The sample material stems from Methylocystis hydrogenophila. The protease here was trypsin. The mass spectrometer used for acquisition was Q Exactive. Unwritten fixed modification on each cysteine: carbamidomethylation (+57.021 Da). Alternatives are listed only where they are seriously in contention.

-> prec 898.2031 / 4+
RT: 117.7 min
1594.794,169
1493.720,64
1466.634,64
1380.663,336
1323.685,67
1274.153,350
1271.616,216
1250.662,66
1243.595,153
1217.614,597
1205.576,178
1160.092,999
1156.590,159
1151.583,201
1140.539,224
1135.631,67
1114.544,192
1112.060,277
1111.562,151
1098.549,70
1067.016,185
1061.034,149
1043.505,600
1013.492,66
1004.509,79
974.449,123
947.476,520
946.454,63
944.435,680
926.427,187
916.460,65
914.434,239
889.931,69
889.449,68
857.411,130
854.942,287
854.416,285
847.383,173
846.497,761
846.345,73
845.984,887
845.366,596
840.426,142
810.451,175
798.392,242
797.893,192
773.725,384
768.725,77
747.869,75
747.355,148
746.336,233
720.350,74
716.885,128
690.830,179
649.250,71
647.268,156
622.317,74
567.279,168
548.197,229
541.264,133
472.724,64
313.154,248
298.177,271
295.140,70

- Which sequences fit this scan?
  1. PVTPGDYDVVIDPTNLWLTIHETVGHSTELDR	almost certain, 99%

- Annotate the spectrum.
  {"295.14": "internal-PTN-H2O", "298.18": "b3", "313.15": "internal-PTN", "548.20": "internal-PGDYD", "567.28": "b6", "647.27": "internal-PGDYDV", "690.83": "y12(2+)", "720.35": "y6", "773.73": "y20(3+)", "797.89": "y14(2+)", "798.39": "y14(2+) 13C", "845.37": "b8", "857.41": "y7", "914.43": "y8", "926.43": "b9-H2O", "944.44": "b9", "947.48": "y16(2+)", "1013.49": "y9", "1043.51": "b10", "1061.03": "y18(2+)", "1111.56": "y19(2+)", "1112.06": "y19(2+) 13C", "1114.54": "y10", "1151.58": "y20-NH3(2+)", "1156.59": "b11", "1160.09": "y20(2+)", "1217.61": "y21(2+)", "1243.60": "y11", "1271.62": "b12", "1274.15": "y22(2+)", "1323.69": "y23(2+)", "1380.66": "y12", "1493.72": "y13", "1594.79": "y14"}

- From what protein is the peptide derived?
  TldD/PmbA family protein (F7D13_03920, A0ABX6EHA3, Methylocystis rosea), residues 254 to 285; number of other genes with the same peptide: 1.

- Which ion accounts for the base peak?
  Assignment for m/z 1160.092: y20(2+), i.e. the last 20 residues (PTNLWLTIHETVGHSTELDR), charge 2+.

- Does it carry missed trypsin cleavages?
  No, none.

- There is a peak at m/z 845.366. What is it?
  Identity of m/z 845.366: b8 - the first 8 residues (PVTPGDYD), charge 1+.